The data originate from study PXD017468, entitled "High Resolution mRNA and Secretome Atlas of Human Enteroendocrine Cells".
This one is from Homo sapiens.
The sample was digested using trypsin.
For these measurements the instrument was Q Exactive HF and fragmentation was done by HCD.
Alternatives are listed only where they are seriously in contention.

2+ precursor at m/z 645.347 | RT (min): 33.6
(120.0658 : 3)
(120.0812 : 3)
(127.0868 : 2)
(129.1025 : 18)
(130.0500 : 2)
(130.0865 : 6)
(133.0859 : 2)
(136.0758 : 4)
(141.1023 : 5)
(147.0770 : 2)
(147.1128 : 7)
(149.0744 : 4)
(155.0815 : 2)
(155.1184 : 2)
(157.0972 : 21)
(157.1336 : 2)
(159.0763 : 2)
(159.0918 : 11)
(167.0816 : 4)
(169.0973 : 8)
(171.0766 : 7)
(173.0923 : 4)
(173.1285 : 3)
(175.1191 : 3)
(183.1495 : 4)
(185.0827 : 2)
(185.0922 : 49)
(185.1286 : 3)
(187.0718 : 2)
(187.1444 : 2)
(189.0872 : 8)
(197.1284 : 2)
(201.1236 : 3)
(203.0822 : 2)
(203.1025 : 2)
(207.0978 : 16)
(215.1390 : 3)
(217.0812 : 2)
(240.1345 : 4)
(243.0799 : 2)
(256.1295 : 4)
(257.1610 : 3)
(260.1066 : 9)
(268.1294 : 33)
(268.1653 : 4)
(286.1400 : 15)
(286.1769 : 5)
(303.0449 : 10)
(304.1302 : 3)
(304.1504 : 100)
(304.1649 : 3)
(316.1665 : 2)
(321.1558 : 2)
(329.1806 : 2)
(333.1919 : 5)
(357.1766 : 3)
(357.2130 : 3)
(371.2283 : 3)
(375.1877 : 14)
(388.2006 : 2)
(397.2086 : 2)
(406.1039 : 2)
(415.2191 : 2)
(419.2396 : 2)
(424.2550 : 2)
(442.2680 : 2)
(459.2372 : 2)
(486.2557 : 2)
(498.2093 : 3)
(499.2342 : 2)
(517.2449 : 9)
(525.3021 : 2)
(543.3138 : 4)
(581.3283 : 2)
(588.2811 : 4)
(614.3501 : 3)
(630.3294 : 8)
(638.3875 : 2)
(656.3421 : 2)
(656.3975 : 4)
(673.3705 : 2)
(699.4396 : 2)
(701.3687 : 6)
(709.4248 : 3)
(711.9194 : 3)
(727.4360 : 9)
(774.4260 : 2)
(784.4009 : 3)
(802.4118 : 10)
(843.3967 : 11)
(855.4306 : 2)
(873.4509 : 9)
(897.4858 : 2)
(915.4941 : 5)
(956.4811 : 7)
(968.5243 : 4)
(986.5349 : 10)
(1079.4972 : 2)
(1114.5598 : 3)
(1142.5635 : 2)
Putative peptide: MQKEITALAPST (prob. 0.98)
Modifications: none; Molecular formula: C55H96N14O19S; Monoisotopic mass: 1288.6697 Da; Explained intensity: 40%; Bond coverage: 9 of 11; Measured neutral mass: 1288.679 Da; Cleavage: one end was not made by the enzyme; Order taken from the database: M1-Q2, T6-A7
Matched peaks: 304.15 -> y3, 207.10 -> y2, 286.14 -> y3-H2O, 375.19 -> y4, 802.41 -> b7, 986.53 -> b9, 260.11 -> b2, 517.24 -> b4, 630.33 -> b5, 189.09 -> y2-H2O, 286.18 -> internal ITA, 915.49 -> b8, 968.52 -> b9-H2O, 268.17 -> internal ITA-H2O, 256.13 -> internal APS, 120.07 -> y1, 784.40 -> b7-H2O, 357.21 -> internal TALA, 371.23 -> internal KEI, 357.18 -> y4-H2O, 243.08 -> b2-NH3, 499.23 -> b4-H2O, 388.20 -> b3, 897.49 -> b8-H2O, 415.22 -> internal EITA